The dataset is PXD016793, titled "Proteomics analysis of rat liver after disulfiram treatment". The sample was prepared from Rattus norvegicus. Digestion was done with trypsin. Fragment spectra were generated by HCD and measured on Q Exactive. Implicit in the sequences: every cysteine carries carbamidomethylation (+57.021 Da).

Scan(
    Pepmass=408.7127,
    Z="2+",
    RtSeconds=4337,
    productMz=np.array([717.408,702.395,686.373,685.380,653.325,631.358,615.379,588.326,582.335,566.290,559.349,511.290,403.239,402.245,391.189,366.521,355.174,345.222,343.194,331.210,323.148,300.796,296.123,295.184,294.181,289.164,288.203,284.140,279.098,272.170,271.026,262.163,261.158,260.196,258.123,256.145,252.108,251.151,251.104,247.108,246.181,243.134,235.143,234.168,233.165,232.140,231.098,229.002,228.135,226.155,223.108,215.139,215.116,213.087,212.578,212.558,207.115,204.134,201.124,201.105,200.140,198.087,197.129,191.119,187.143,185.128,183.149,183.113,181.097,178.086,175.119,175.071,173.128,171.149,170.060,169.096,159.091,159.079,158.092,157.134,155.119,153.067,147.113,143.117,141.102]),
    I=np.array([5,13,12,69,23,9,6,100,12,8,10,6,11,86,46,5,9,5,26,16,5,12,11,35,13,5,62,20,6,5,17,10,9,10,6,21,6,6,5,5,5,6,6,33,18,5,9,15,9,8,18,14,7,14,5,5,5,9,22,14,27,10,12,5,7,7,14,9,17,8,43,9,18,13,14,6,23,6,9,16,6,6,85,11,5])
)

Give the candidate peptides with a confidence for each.
- MPWAVGR: firm, 99%

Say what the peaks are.
175.12,y1
232.14,y2
331.21,y3
402.25,y4
588.33,y5
685.38,y6
343.19,y6++
158.09,y1-NH3
215.12,y2-NH3
201.11,a2
228.14,internal AVG
355.17,internal PWA
159.09,W immonium

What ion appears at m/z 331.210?
m/z 331.210 is labelled y3, which refers to the last 3 residues (VGR), charge 1+.